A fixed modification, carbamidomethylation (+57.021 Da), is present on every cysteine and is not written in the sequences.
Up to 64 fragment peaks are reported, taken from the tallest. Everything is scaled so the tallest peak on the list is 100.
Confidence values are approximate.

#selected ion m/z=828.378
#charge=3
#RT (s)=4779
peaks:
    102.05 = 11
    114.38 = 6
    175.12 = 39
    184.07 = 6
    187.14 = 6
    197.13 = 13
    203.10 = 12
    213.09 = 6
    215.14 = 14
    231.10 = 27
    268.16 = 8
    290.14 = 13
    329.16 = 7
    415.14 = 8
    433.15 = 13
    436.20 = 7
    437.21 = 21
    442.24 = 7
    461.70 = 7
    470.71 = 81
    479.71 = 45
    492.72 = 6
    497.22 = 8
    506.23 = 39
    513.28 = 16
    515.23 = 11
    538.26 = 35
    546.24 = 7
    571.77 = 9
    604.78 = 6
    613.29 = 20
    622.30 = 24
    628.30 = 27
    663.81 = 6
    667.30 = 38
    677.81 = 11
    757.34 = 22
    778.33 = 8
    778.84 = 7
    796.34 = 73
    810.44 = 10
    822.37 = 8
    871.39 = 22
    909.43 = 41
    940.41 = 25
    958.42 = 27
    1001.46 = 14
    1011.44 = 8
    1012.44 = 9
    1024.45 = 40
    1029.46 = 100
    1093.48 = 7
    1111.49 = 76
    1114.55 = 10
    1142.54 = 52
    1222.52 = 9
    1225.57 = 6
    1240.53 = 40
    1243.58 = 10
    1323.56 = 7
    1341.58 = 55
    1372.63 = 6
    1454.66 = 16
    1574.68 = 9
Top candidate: RGDLADENSALTESDIEETFDR
Confidence: almost certain
Also possible: none in contention
Molecular formula: C101H159N29O44 | Monoisotopic mass: 2482.1096 Da | Source protein: phosphoenolpyruvate carboxylase (AXG93_2442s1010, A0A176VE82) | Organism: Marchantia polymorpha | Neutral mass: 2482.112 Da
Explained peaks: y1 at 175.12, y2 at 290.14, y3 at 437.21, y4 at 538.26, y5 at 667.30, y6 at 796.34, y7 at 909.43, y8 at 1024.45, y9 at 1111.49, y10 at 1240.53, y11 at 1341.58, y12 at 1454.66, b3 at 329.16, b4 at 442.24, b5 at 513.28, b6 at 628.30, b7 at 757.34, b8 at 871.39, b8^2 at 436.20, b9 at 958.42, b9^2 at 479.71, b10 at 1029.46, b10^2 at 515.23, b11 at 1142.54, b11^2 at 571.77, b12 at 1243.58, b12^2 at 622.30, b13 at 1372.63, b15 at 1574.68, y6-18 at 778.33, y9-18 at 1093.48, y10-18 at 1222.52, y11-18 at 1323.56, b9-18 at 940.41, b9-18^2 at 470.71, b10-18 at 1011.44, b10-17 at 1012.44, b10-18^2 at 506.23, b12-18 at 1225.57, b12-18^2 at 613.29, b13-18^2 at 677.81, b15-18^2 at 778.84, a10 at 1001.46, a11 at 1114.55, precursor-18^3 at 822.37, internal-LT-28 at 187.14, internal-LT-18 at 197.13, internal-TE-28 at 203.10, internal-TE-18 at 213.09, internal-LT at 215.14, internal-TE at 231.10, internal-TESD at 433.15, imm(E) at 102.05

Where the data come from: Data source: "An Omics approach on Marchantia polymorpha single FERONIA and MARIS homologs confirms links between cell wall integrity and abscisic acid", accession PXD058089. The sample material stems from Marchantia polymorpha. Experimental condition: run type: fraction series; material: thallus with rhizoids; pooled conditions: Tak-1, Tak-2, Mpfer-1, Mpmri-1; extract: strong cation exchange fractionation; fraction: SCX fraction 7. Proteolysis was carried out with trypsin. Precursors were fragmented using HCD; instrument: Q Exactive Plus.